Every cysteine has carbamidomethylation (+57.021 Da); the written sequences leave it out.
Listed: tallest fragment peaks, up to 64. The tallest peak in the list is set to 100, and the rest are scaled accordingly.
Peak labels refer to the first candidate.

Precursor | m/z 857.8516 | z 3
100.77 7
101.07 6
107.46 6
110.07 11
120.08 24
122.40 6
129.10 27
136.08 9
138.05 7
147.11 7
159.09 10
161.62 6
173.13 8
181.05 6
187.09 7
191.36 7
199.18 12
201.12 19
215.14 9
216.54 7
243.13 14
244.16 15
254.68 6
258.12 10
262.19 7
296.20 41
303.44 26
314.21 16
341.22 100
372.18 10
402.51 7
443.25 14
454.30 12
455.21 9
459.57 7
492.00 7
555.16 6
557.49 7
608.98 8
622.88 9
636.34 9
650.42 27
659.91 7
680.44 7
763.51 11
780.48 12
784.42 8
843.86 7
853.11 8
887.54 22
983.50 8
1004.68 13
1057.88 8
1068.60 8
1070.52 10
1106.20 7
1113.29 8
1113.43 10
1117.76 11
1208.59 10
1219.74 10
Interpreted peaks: 147.11 [y1] | 244.16 [y2] | 341.22 [y3] | 454.30 [y4] | 650.42 [y6] | 763.51 [y7] | 1004.68 [y9] | 1117.76 [y10] | 680.44 [y12++] | 780.48 [y14++] | 887.54 [y16++] | 201.12 [b2] | 314.21 [b3] | 129.10 [y1-H2O] | 296.20 [b3-H2O] | 173.13 [a2] | 215.14 [internal LT] | 243.13 [internal LE] | 372.18 [internal LEE] | 443.25 [internal SLLE] | 101.07 [Q immonium]
Best hit: LSLLEELTLAENQLLKLPVLPPK
Assignment confidence: high
Mods: none
Formula: C120H207N27O34
Theoretical neutral mass: 2570.5299 Da
Precursor mass error: +1.2 ppm
Backbone bonds with an ion: 13 of 22
Residues whose order the peaks leave open: L1-S2, L4-L7, T8-L9, A10-E11, N12-Q13, L15-K16, P18-V19

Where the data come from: Digest: trypsin. Data were collected on Q Exactive HF-X.